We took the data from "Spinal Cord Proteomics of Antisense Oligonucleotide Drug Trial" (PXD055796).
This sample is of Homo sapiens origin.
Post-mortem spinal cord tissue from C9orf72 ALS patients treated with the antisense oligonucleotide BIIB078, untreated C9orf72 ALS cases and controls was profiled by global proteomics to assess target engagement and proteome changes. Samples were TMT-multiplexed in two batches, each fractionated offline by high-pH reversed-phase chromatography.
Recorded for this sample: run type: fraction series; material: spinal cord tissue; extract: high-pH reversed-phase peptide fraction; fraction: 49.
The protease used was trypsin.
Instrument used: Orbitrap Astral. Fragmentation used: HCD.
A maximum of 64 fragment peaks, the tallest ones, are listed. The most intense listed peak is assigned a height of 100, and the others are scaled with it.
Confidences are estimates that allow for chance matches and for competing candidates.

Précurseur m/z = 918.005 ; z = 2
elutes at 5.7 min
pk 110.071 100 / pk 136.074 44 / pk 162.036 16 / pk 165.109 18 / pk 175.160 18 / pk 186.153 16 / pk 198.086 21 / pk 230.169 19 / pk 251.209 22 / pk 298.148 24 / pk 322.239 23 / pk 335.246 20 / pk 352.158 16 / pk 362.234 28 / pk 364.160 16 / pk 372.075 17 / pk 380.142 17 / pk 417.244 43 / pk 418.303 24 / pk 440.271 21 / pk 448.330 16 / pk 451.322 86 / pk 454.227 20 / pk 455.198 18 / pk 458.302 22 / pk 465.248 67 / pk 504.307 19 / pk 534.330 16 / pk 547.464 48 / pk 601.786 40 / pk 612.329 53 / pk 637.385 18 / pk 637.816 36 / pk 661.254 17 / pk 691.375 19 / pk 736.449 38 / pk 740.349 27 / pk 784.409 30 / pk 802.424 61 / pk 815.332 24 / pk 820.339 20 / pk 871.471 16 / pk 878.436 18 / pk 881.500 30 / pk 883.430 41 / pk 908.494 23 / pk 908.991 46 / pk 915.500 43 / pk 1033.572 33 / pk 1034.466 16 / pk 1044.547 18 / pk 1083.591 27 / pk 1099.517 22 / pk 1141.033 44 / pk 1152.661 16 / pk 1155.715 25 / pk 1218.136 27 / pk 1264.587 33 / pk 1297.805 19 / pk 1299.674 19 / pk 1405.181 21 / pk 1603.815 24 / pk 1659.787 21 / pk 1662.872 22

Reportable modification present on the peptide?
Yes. Reportable: a TMTpro tag on the N-terminus and a TMTpro tag on K12.

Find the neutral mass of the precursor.
That works out to 1833.995 Da: (m/z − 1.00728) × 2.

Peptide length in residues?
Residue count: 12.

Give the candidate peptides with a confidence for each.
(tmtpro)-GPEVDIEGPEGK(tmtpro) (near certain)

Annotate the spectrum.
y1 at 451.322, b5 at 802.424, precursor-H2O²⁺ at 908.991, b6 at 915.500, y7 at 1033.572, b5-H2O at 784.409, b1 at 362.234, y3 at 637.385, b7 at 1044.547

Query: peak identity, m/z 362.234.
m/z 362.234, ion b1, the first residue (G), charge 1+.

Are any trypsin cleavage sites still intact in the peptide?
The peptide contains none.

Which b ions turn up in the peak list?
b1, b5, b6 and b7.

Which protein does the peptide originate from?
Neuroblast differentiation-associated protein AHNAK (AHNAK, Q09666), residues 4490 to 4501.